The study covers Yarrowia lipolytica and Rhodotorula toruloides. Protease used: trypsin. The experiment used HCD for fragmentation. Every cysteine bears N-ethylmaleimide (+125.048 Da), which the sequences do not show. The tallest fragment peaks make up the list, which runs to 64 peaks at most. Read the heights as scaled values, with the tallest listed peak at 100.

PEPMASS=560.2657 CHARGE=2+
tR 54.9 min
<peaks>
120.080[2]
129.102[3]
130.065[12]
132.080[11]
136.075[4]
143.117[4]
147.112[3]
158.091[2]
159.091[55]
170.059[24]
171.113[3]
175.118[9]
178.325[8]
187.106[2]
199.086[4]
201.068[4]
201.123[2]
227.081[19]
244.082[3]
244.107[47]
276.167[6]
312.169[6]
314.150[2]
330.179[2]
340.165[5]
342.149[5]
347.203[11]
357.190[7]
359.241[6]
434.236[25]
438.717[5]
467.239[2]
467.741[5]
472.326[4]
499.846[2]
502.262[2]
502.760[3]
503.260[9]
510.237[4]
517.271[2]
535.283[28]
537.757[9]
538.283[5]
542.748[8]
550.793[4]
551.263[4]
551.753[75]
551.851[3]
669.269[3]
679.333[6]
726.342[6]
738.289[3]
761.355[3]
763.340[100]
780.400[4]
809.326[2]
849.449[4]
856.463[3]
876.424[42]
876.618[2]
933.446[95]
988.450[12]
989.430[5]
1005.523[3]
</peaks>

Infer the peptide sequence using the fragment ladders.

At charge 2+, a precursor m/z of 560.2657 gives a neutral mass of 1118.517 Da.

Series: y; read from: C-terminus; start: water plus a proton (19.018):
y1 175.118: +156.100 = R
y2 276.167: +101.049 = T
y3 347.203: +71.036 = A
y4 434.236: +87.033 = S
y5 535.283: +101.047 = T
y6 763.340: +228.057 = C(+125.05)
y7 876.424: +113.084 = L/I
y8 933.446: +57.022 = G
Remainder from the last y ion to MH+: 186.08 = W

b ladder (N-terminus first), start = proton (1.007):
b2 244.107: +243.100 = possibly D + Q, or E + N, or G + W (order not shown)
b3 357.190: +113.083 = L/I

We match the spectrum to WGICTSATR, calculated mass 1118.518 Da. The steps do not tell L from I, so the letters chosen there are not shown by the ladders.

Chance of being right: 0.99
What each peak is:
m/z 143.117: int. GI-CO
m/z 158.091: y1-NH3
m/z 159.091: imm(W)
m/z 171.113: int. GI
m/z 175.118: y1
m/z 244.107: b2
m/z 276.167: y2
m/z 330.179: y3-NH3
m/z 342.149: int. IC
m/z 347.203: y3
m/z 357.190: b3
m/z 434.236: y4
m/z 438.717: y7^2
m/z 517.271: y5-H2O
m/z 535.283: y5
m/z 551.263: precursor-H2O^2
m/z 551.753: precursor-NH3^2
m/z 763.340: y6
m/z 876.424: y7
m/z 933.446: y8